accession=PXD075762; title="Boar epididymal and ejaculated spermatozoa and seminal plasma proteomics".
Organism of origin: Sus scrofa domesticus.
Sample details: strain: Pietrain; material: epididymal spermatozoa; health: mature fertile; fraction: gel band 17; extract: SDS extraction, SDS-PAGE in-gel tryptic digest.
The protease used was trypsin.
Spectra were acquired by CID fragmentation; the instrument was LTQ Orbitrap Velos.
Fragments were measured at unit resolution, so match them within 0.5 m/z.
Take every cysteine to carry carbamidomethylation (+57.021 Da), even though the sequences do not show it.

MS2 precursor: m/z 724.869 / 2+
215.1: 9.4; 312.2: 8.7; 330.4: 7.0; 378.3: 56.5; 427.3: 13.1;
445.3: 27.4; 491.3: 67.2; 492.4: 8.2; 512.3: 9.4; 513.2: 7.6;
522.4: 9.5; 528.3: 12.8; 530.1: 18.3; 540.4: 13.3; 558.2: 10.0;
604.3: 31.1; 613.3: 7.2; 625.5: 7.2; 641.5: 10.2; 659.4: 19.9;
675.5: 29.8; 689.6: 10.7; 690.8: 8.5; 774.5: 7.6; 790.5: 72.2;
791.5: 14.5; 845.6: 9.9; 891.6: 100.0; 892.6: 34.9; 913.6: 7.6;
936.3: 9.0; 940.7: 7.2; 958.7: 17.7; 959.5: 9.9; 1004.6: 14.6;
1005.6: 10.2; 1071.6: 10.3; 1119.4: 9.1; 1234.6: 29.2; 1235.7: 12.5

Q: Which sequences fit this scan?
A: ITDDLTDAIICAK
Probability: 0.99

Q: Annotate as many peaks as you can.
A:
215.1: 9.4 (b2); 312.2: 8.7 (b3-H2O); 330.4: 7.0 (unassigned); 378.3: 56.5 (y3); 427.3: 13.1 (b4-H2O);
445.3: 27.4 (b4); 491.3: 67.2 (y4); 492.4: 8.2 (y4 isotope); 512.3: 9.4 (unassigned); 513.2: 7.6 (unassigned);
522.4: 9.5 (unassigned); 528.3: 12.8 (unassigned); 530.1: 18.3 (unassigned); 540.4: 13.3 (b5-H2O); 558.2: 10.0 (b5);
604.3: 31.1 (y5); 613.3: 7.2 (unassigned); 625.5: 7.2 (unassigned); 641.5: 10.2 (unassigned); 659.4: 19.9 (b6);
675.5: 29.8 (y6); 689.6: 10.7 (unassigned); 690.8: 8.5 (unassigned); 774.5: 7.6 (b7); 790.5: 72.2 (y7);
791.5: 14.5 (y7 isotope); 845.6: 9.9 (unassigned); 891.6: 100.0 (y8); 892.6: 34.9 (y8 isotope); 913.6: 7.6 (unassigned);
936.3: 9.0 (unassigned); 940.7: 7.2 (b9-H2O); 958.7: 17.7 (b9); 959.5: 9.9 (b9 isotope); 1004.6: 14.6 (y9);
1005.6: 10.2 (y9 isotope); 1071.6: 10.3 (b10); 1119.4: 9.1 (unassigned); 1234.6: 29.2 (y11); 1235.7: 12.5 (y11 isotope)

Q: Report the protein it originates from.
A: Lysozyme-like protein 1 (LOC100517051, A0A8D0UA14), residues 102 to 114; number of other genes with the same peptide: 2.

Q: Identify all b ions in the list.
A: b2, b4, b5, b6, b7, b9 and b10.

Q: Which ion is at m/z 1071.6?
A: m/z 1071.6 = b10; the first 10 residues (ITDDLTDAII), charge 1+.